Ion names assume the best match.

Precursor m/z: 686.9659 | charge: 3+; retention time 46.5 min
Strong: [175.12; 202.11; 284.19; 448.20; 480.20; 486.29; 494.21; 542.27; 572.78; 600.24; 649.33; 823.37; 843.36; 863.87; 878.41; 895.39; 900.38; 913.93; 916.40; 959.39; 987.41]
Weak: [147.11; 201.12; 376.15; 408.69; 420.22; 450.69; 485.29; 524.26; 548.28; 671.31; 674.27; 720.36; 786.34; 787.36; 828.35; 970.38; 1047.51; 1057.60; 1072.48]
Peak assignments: 147.11 y1 +K | 542.27 y5 | 671.31 y6 +E | 786.34 y7 +D | 843.36 y8 +G | 900.38 y9 +G | 450.69 y9 2+ | 987.41 y10 +S | 494.21 y10 2+ | 376.15 b3 +M[Oxidation]DI | 600.24 b5 +HS | 959.39 b8 +PFD | 480.20 b8 2+ | 1072.48 b9 +L | 524.26 y5-H2O | 970.38 y10-NH3 | 895.39 b8-CH4SO | 201.12 LS internal
Top candidate: M[Oxidation]DIHSPFDLSGGDESGNHK - 99%
Mods: oxidation on M1; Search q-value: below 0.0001; Neutral mass: 2057.876 Da

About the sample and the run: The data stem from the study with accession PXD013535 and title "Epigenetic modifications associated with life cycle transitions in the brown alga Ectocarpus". The sample originates from Ectocarpus siliculosus. Protease for the digest: trypsin. Acquired on Q Exactive HF-X with HCD.